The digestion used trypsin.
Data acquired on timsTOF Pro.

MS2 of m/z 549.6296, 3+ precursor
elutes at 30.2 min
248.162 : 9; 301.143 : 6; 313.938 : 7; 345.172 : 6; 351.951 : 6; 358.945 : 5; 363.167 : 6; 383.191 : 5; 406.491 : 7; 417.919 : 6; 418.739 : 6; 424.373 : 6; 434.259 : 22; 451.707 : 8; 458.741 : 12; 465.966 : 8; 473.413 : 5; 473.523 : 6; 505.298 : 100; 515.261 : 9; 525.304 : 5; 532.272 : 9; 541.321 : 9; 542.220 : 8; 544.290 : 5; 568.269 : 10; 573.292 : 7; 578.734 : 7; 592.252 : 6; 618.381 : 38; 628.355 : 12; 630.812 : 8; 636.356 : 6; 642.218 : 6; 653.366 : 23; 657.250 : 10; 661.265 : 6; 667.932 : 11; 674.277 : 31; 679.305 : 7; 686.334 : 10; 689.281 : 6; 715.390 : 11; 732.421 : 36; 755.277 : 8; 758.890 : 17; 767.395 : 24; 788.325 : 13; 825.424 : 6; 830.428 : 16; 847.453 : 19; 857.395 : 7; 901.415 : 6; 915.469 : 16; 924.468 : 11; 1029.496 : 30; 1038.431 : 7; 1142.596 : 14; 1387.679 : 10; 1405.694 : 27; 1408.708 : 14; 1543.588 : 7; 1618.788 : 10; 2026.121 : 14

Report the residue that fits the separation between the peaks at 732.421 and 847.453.
Observed difference: 115.032. Matching residue: aspartate (D). Residue mass: 115.027.

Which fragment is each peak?
y2 (248.16) | y4 (434.26) | y5 (505.30) | b9(2+) (515.26) | b5 (525.30) | y6 (618.38) | b6 (653.37) | internal PEGQFD (674.28) | y7-NH3 (715.39) | y7 (732.42) | y14-NH3(2+) (758.89) | y14(2+) (767.40) | y8-NH3 (830.43) | y8 (847.45) | b8 (915.47) | b9 (1029.50) | b10 (1142.60) | y13-H2O (1387.68) | y13 (1405.69)

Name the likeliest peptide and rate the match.
LKPEGQFDNLASVTK
Certainty: 99%
Could also be: none

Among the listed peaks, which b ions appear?
b5, b6, b8, b9 and b10.

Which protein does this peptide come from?
4Fe-4S dicluster domain-containing protein (SAMN05444388_10253, A0A1M5IDH6), residues 251 to 265.

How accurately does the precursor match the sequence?
The m/z calculates to 549.6298, so the error is -0.3 ppm.